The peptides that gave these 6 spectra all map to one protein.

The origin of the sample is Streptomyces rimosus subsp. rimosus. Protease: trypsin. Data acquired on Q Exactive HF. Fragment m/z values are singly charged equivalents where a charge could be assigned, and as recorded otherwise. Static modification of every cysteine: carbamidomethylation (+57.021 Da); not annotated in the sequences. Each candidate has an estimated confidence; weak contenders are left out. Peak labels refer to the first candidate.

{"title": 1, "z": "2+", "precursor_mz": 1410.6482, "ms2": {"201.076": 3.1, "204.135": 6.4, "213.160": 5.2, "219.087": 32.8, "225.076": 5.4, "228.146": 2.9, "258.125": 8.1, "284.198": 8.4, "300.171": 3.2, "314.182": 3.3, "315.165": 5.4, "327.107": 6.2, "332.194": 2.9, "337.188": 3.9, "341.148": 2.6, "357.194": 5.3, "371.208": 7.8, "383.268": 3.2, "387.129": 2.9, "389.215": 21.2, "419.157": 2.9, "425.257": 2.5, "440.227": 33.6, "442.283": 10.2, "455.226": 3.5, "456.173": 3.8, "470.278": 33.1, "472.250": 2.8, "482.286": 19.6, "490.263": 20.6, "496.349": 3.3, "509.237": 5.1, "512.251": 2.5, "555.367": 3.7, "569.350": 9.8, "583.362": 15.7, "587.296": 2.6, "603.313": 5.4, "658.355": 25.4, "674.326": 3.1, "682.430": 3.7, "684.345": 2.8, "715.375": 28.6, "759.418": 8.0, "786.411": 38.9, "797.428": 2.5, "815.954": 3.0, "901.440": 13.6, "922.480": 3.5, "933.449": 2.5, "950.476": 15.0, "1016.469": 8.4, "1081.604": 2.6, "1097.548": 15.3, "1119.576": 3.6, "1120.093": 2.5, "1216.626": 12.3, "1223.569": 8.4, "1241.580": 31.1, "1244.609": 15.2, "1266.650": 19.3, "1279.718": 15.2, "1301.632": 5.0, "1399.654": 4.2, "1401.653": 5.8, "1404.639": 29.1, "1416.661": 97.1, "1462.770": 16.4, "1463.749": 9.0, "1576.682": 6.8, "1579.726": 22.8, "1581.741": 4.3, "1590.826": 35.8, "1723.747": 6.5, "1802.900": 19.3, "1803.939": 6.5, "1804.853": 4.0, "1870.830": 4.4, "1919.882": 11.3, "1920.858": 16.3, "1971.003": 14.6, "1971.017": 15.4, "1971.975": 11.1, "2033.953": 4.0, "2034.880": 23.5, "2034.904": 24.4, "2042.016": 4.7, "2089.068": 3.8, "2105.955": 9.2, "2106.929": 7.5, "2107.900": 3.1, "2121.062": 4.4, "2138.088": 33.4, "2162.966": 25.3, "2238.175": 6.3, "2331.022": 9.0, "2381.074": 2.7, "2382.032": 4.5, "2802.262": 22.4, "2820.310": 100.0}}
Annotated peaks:
204.135	y(2)+
332.194	y(3)+
389.215	y(4)+
490.263	y(5)+
658.355	y(7)+
715.375	y(8)+
786.411	y(9)+
901.440	y(10)+
1016.469	y(11)+
1241.580	y(13)+
1404.639	y(14)+
1576.682	y(16)+
1723.747	y(17)+
1870.830	y(18)+
2381.074	y(22)+
228.146	b(2)+
440.227	b(4)+
587.296	b(5)+
674.326	b(6)+
950.476	b(8)+
1097.548	b(9)+
1244.609	b(10)+
1301.632	b(11)+
1416.661	b(12)+
1579.726	b(13)+
1804.853	b(15)+
1919.882	b(16)+
2034.880	b(17)+
2105.955	b(18)+
2162.966	b(19)+
2331.022	b(21)+
314.182	y(3)-H2O+
315.165	y(3)-NH3+
371.208	y(4)-H2O+
472.250	y(5)-H2O+
1223.569	y(13)-H2O+
933.449	b(8)-NH3+
922.480	a(8)+
1216.626	a(10)+
1401.653	precursor-H2O++
2820.310	precursor+
341.148	int. PQD
455.226	int. PATGQ
456.173	int. PQDD
512.251	int. PATGQG
Candidate: RAPDFSIYFFGDYPQDDAGPATGQGK [0.99]

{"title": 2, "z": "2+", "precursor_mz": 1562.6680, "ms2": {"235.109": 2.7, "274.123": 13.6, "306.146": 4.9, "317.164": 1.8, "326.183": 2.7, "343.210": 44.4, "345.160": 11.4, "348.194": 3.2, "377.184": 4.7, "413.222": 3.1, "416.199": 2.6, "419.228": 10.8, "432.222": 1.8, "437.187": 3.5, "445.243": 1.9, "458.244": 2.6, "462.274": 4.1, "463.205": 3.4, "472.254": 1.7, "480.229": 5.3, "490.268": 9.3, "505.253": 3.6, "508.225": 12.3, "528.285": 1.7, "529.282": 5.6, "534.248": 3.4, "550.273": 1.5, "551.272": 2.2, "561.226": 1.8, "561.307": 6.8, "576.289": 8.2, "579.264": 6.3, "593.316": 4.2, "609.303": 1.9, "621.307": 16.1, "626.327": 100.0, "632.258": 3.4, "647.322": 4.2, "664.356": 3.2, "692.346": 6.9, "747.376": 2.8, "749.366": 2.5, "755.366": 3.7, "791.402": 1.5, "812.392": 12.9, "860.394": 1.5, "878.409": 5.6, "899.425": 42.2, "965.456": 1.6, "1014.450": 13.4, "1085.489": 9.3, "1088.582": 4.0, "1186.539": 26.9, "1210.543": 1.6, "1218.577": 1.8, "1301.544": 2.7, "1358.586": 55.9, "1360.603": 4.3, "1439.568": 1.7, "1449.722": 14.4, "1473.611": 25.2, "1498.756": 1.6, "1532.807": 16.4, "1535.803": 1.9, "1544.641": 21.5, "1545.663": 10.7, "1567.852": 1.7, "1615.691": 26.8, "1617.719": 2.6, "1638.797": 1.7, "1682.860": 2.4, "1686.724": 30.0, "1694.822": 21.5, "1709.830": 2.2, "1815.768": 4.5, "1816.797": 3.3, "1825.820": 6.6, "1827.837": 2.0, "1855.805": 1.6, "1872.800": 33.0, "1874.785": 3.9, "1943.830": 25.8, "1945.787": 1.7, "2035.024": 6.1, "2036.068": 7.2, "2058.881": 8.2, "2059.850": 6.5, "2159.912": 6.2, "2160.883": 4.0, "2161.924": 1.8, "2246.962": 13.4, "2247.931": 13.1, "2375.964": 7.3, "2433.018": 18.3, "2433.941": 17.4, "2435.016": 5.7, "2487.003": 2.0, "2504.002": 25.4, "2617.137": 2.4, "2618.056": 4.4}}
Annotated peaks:
343.210	y(3)+
472.254	y(4)+
626.327	y(6)+
755.366	y(7)+
812.392	y(8)+
899.425	y(9)+
1014.450	y(10)+
1085.489	y(11)+
1186.539	y(12)+
1358.586	y(14)+
1473.611	y(15)+
1544.641	y(16)+
1615.691	y(17)+
1686.724	y(18)+
1815.768	y(19)+
1872.800	y(20)+
1943.830	y(21)+
2159.912	y(23)+
2375.964	y(25)+
2433.018	y(26)+
2617.137	y(28)+
274.123	b(3)+
345.160	b(4)+
508.225	b(5)+
621.307	b(6)+
692.346	b(7)+
749.366	b(8)+
878.409	b(9)+
326.183	y(3)-NH3+
609.303	y(6)-NH3+
2487.003	y(27)-NH3+
860.394	b(9)-H2O+
317.164	a(4)+
480.229	a(5)+
593.316	a(6)+
664.356	a(7)+
235.109	int. AY
306.146	int. AAY
348.194	int. AYL
419.228	int. AAYL
437.187	int. MAAY
Candidate: AMAAYLAGESTDAGEAAADGDTADSGEPGEPAR [0.99]

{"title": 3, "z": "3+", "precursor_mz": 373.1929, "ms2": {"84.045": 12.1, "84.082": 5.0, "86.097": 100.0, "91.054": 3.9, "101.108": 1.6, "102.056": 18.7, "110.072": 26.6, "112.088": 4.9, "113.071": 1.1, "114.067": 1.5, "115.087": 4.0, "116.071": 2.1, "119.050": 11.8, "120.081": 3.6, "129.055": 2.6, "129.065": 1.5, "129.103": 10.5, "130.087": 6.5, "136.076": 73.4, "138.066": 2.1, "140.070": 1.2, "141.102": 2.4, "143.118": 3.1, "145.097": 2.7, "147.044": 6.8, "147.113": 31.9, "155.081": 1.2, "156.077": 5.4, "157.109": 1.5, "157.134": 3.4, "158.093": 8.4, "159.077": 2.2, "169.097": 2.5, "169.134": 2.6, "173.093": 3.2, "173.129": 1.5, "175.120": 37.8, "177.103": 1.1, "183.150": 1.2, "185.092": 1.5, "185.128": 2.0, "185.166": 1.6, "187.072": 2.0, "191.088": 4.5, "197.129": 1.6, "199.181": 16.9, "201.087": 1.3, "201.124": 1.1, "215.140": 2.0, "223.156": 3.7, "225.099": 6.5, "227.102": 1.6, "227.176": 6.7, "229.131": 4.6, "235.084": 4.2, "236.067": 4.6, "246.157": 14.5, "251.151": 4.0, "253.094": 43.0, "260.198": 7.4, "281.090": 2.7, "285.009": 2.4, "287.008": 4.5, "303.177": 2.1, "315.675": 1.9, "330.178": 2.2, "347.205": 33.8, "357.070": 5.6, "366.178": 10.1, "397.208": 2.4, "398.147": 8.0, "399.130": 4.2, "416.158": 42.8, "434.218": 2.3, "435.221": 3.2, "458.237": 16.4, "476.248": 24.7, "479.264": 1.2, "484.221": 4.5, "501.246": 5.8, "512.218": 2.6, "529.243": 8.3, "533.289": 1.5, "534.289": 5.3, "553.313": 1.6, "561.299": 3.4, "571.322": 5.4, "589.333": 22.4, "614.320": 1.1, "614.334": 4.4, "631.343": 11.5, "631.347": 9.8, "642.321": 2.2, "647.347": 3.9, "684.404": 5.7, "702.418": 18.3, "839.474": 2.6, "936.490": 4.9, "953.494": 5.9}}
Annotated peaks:
175.120	y(1)+
246.157	y(2)+
347.205	y(3)+
476.248	y(4)+
589.333	y(5)+
702.418	y(6)+
839.474	y(7)+
416.158	b(3)+
529.243	b(4)+
642.321	b(5)+
157.109	y(1)-H2O+
158.093	y(1)-NH3+
229.131	y(2)-NH3+
330.178	y(3)-NH3+
458.237	y(4)-H2O+
571.322	y(5)-H2O+
684.404	y(6)-H2O+
936.490	y(8)-H2O+
398.147	b(3)-H2O+
501.246	a(4)+
614.334	a(5)+
145.097	int. TA-CO
155.081	int. TA-H2O
173.093	int. TA
199.181	int. IL-CO
223.156	int. HI-CO
225.099	int. DH-CO
227.176	int. IL
251.151	int. HI
253.094	int. DH
366.178	int. DHI
479.264	int. DHIL
84.045	immonium E-H2O
86.097	immonium L/I
102.056	immonium E
110.072	immonium H
112.088	immonium R-NH3
136.076	immonium Y
Candidate: YDHILETAR [0.99]

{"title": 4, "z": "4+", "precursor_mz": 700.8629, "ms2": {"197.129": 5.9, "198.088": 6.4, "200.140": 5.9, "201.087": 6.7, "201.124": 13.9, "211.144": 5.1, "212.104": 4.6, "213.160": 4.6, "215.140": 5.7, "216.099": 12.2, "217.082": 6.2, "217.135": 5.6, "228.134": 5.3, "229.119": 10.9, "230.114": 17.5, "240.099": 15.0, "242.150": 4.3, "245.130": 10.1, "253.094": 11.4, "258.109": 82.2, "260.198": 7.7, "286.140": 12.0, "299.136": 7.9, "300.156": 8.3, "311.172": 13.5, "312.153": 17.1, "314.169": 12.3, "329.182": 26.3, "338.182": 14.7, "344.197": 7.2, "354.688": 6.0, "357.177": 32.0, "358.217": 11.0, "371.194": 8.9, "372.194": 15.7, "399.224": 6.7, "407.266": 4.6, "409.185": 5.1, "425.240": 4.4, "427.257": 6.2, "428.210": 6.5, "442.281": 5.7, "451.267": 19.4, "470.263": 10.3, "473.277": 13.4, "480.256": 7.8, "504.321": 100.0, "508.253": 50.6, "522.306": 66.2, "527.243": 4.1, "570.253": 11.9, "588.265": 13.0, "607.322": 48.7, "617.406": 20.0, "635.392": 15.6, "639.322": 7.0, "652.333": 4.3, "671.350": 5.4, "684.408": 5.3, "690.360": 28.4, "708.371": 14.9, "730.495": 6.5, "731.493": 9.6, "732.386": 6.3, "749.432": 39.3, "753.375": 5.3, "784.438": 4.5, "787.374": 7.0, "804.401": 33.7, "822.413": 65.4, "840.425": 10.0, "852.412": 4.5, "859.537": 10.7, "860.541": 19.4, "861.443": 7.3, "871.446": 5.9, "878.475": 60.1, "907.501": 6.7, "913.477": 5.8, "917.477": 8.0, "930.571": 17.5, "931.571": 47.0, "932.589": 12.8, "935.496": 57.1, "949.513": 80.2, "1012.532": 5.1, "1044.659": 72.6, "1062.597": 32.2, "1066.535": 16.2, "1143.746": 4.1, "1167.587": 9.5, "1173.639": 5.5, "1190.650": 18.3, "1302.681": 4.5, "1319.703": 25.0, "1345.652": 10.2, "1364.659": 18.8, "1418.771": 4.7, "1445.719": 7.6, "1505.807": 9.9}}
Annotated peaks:
338.182	y(2)+
451.267	y(3)+
522.306	y(4)+
635.392	y(5)+
749.432	y(6)+
878.475	y(7)+
949.513	y(8)+
1062.597	y(9)+
1190.650	y(10)+
1319.703	y(11)+
1418.771	y(12)+
1505.807	y(13)+
253.094	b(2)+
409.185	b(4)+
508.253	b(5)+
607.322	b(6)+
708.371	b(7)+
354.688	b(7)++
822.413	b(8)+
935.496	b(9)+
1066.535	b(10)+
1167.587	b(11)+
861.443	y(7)-NH3+
1173.639	y(10)-NH3+
1302.681	y(11)-NH3+
690.360	b(7)-H2O+
804.401	b(8)-H2O+
639.322	b(12)-H2O++
1364.659	b(13)-H2O+
480.256	a(5)+
907.501	a(9)+
198.088	int. TN-H2O
200.140	int. NL-CO
201.087	int. AE
201.124	int. VT
212.104	int. TQ-H2O
216.099	int. TN
228.134	int. NL
229.119	int. VE
230.114	int. TQ
240.099	int. EQ-H2O
242.150	int. QL
258.109	int. EQ
311.172	int. TNL-H2O
314.169	int. LAE
329.182	int. TNL
357.177	int. VEQ
371.194	int. EQL
470.263	int. VEQL
Candidate: HDVGVVTNLMTQSVEQLAENIALYR [0.99]

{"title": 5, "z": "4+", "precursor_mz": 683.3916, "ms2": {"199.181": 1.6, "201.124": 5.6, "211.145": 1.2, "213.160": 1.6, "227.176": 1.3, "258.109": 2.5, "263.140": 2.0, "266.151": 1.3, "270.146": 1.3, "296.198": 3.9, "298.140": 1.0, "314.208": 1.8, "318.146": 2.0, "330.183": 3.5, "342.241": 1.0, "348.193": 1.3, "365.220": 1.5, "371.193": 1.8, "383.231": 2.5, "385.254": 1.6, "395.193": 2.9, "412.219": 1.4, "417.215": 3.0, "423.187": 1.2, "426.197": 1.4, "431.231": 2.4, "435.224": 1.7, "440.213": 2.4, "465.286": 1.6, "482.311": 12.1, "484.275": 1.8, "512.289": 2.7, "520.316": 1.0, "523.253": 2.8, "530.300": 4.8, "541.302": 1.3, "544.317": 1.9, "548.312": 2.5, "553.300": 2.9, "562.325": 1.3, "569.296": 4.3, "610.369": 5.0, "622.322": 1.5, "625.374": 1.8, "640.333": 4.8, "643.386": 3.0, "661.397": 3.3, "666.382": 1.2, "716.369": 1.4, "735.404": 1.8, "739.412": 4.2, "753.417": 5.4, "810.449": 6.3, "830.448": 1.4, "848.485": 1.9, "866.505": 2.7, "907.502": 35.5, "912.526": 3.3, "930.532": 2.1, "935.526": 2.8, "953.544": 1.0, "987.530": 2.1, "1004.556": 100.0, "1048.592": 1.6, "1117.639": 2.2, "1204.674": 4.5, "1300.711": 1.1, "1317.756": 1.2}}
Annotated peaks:
385.254	y(3)+
482.311	y(4)+
610.369	y(5)+
739.412	y(6)+
810.449	y(7)+
907.502	y(8)+
1004.556	y(9)+
1117.639	y(10)+
1204.674	y(11)+
1317.756	y(12)+
201.124	b(2)+
348.193	b(3)+
435.224	b(4)+
548.312	b(5)+
661.397	b(6)+
930.532	b(9)+
1300.711	b(13)+
465.286	y(4)-NH3+
987.530	y(9)-NH3+
330.183	b(3)-H2O+
417.215	b(4)-H2O+
530.300	b(5)-H2O+
643.386	b(6)-H2O+
912.526	b(9)-H2O+
520.316	a(5)+
199.181	int. IL-CO
211.145	int. LP
227.176	int. IL
258.109	int. EQ
266.151	int. PPA
270.146	int. PTA
296.198	int. SIL-H2O
298.140	int. PAE
314.208	int. SIL
371.193	int. ALGE
383.231	int. LPTA
395.193	int. PPAE
426.197	int. PAEQ
523.253	int. PPAEQ
569.296	int. PTALGE
Candidate: VTFSILPTALGEALLSLPPAEQPPLR [0.99]

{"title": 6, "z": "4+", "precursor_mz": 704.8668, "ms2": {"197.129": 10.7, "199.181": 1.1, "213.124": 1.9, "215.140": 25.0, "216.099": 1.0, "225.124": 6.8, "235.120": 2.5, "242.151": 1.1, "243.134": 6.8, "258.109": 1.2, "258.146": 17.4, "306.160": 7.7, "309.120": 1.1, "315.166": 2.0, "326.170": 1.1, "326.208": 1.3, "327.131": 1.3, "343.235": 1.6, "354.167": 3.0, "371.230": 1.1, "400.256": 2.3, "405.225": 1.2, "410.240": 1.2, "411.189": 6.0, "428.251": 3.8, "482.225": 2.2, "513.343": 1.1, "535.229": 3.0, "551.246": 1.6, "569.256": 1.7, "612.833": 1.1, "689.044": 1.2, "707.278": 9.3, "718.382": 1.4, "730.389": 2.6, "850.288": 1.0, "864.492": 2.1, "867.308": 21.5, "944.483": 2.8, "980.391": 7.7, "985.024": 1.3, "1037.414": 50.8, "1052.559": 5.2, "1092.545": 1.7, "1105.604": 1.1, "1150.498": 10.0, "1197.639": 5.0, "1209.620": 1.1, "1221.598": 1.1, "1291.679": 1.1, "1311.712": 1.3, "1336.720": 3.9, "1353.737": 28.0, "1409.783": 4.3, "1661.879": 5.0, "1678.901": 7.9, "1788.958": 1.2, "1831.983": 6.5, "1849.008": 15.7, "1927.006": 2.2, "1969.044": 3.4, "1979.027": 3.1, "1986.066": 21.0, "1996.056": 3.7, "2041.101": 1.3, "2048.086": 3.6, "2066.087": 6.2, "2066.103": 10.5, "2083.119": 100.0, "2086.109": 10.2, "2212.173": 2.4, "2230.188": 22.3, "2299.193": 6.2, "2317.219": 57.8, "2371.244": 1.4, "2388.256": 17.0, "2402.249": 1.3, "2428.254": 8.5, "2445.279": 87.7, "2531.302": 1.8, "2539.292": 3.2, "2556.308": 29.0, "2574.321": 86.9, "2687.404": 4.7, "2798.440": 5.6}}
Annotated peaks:
718.382	y(7)+
944.483	y(9)+
1197.639	y(11)+
1353.737	y(12)+
1678.901	y(15)+
1849.008	y(17)+
1986.066	y(18)+
2083.119	y(19)+
2230.188	y(20)+
2317.219	y(21)+
2388.256	y(22)+
2445.279	y(23)+
2574.321	y(24)+
2687.404	y(25)+
243.134	b(2)+
1336.720	y(12)-NH3+
1661.879	y(15)-NH3+
1831.983	y(17)-NH3+
1969.044	y(18)-NH3+
985.024	y(18)-NH3++
2066.087	y(19)-NH3+
2212.173	y(20)-H2O+
2299.193	y(21)-H2O+
2371.244	y(22)-NH3+
2428.254	y(23)-NH3+
2556.308	y(24)-H2O+
225.124	b(2)-H2O+
354.167	b(3)-H2O+
411.189	b(4)-H2O+
482.225	b(5)-H2O+
569.256	b(6)-H2O+
215.140	a(2)+
216.099	int. GAS
235.120	int. PH
258.109	int. EGA
258.146	int. LSG
326.170	int. PLD
405.225	int. PHGL
Candidate: ELEGASFPHGLPLDRPRPETLSGQGR [0.99]

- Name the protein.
  Linear gramicidin synthase subunit B (lgrB1, A0ABY3YSQ8).